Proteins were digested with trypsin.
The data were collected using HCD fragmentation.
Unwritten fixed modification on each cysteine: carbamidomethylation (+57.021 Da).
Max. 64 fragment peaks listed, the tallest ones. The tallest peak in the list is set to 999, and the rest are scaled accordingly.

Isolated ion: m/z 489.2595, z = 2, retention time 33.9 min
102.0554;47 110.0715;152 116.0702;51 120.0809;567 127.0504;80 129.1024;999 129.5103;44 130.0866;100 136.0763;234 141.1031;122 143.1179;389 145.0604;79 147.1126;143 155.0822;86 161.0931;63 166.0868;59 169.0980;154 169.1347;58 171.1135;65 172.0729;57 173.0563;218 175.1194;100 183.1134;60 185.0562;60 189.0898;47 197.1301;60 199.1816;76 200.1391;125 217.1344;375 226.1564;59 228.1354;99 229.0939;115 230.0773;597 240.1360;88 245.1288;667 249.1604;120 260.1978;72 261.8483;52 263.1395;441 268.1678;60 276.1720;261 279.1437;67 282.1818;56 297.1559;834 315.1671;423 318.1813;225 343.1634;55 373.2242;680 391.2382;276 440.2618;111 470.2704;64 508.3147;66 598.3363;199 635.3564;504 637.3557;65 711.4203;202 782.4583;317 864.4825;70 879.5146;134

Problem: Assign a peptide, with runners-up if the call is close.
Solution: GDGIPFKPF [99%]

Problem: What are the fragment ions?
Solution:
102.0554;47[n/a] 110.0715;152[n/a] 116.0702;51[n/a] 120.0809;567[Imm-F] 127.0504;80[n/a] 129.1024;999[n/a] 129.5103;44[n/a] 130.0866;100[n/a] 136.0763;234[n/a] 141.1031;122[n/a] 143.1179;389[n/a] 145.0604;79[a2] 147.1126;143[n/a] 155.0822;86[n/a] 161.0931;63[n/a] 166.0868;59[y1] 169.0980;154[n/a] 169.1347;58[n/a] 171.1135;65[n/a] 172.0729;57[n/a] 173.0563;218[b2] 175.1194;100[n/a] 183.1134;60[n/a] 185.0562;60[n/a] 189.0898;47[n/a] 197.1301;60[n/a] 199.1816;76[n/a] 200.1391;125[n/a] 217.1344;375[n/a] 226.1564;59[n/a] 228.1354;99[n/a] 229.0939;115[n/a] 230.0773;597[b3] 240.1360;88[n/a] 245.1288;667[y2-18] 249.1604;120[n/a] 260.1978;72[n/a] 261.8483;52[n/a] 263.1395;441[y2] 268.1678;60[int GIP] 276.1720;261[n/a] 279.1437;67[n/a] 282.1818;56[n/a] 297.1559;834[n/a] 315.1671;423[a4] 318.1813;225[y5^2] 343.1634;55[b4] 373.2242;680[y3-18] 391.2382;276[y3] 440.2618;111[n/a] 470.2704;64[n/a] 508.3147;66[n/a] 598.3363;199[n/a] 635.3564;504[y5] 637.3557;65[n/a] 711.4203;202[n/a] 782.4583;317[n/a] 864.4825;70[n/a] 879.5146;134[n/a]

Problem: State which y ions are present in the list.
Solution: y1, y2, y3 and y5.

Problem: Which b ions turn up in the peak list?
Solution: b2, b3 and b4.

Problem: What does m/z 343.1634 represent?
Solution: m/z 343.1634: b4, the first 4 residues (GDGI), charge 1+.